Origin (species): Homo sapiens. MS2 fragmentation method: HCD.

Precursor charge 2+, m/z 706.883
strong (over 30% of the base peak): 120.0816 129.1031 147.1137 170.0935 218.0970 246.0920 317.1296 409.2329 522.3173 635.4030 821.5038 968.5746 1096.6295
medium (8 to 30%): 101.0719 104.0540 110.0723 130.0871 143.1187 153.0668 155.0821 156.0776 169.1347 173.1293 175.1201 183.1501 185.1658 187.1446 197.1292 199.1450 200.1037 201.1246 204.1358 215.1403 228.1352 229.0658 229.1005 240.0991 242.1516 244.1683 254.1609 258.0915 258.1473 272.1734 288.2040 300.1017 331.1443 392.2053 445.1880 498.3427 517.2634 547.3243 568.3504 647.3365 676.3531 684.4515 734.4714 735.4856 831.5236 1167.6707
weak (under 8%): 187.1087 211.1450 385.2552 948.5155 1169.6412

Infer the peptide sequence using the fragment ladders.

The neutral mass of the precursor (m/z 706.883, 2+) is 1411.751 Da.

Reading the y ions from the C-terminus, with water plus a proton (19.018) as the start:
y1 156.0776: +137.0598 = H
y3 409.2329: +253.1553 = a gap that could be P + R
y4 522.3173: +113.0844 = L/I
y5 635.4030: +113.0857 = L/I
y6 734.4714: +99.0684 = V
y7 821.5038: +87.0324 = S
y8 968.5746: +147.0708 = F
y9 1096.6295: +128.0549 = Q
y10 1167.6707: +71.0412 = A
From the final y ion to the full peptide (MH+): 245.09 = a gap that could be M + N

b ions, from the N-terminus, starting at a proton (1.007):
b2 246.0920: +245.0847 = a gap that could be M + N
b3 317.1296: +71.0376 = A
b4 445.1880: +128.0584 = Q

That gives <245.0847>AQFSVLL<253.1553>H; these steps do not settle the rest. Mass does not tell L from I, so L stands for either.

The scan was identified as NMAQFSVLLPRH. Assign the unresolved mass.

245.0847 Da is NM, whose residues add up to 245.083.
253.1553 Da is PR, whose residues add up to 253.154.
The whole peptide comes to 1411.739 Da, against 1411.751 measured.

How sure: 99%
Annotated peaks:
101.0719,immonium Q
104.0540,immonium M
110.0723,immonium H
120.0816,immonium F
156.0776,y1
183.1501,internal LP-CO
187.1087,internal SV
200.1037,internal AQ
211.1450,internal LP
218.0970,a2
229.0658,b2-NH3
246.0920,b2
254.1609,internal PR
300.1017,b3-NH3
317.1296,b3
331.1443,internal MAQ
392.2053,y3-NH3
409.2329,y3
445.1880,b4
522.3173,y4
635.4030,y5
734.4714,y6
821.5038,y7
968.5746,y8
1096.6295,y9
1167.6707,y10